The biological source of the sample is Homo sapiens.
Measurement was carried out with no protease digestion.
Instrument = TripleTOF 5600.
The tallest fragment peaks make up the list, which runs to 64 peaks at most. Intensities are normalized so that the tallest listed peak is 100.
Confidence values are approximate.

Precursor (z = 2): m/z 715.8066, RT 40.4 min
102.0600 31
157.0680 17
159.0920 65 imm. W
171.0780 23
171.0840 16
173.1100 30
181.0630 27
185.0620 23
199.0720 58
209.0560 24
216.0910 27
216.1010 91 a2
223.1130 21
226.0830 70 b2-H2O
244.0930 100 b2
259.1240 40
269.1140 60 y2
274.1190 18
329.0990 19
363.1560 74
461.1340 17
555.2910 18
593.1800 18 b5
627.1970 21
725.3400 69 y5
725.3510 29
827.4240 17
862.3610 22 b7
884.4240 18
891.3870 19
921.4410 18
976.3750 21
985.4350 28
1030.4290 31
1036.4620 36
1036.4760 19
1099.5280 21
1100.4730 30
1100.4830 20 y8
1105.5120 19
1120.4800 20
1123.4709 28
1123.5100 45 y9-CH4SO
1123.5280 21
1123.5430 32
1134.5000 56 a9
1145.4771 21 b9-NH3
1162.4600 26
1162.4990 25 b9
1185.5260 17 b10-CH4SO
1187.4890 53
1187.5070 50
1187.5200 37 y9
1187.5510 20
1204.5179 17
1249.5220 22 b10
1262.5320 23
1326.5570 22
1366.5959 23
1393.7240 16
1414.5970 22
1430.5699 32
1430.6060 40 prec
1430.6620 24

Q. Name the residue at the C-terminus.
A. Residue: tyrosine (Y).

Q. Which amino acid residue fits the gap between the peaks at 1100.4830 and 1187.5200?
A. The gap amounts to 87.0370; the matching residue is serine (S) at residue mass 87.0320.

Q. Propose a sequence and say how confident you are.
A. NESDM[+15.9949]IRNWSY, probability 99%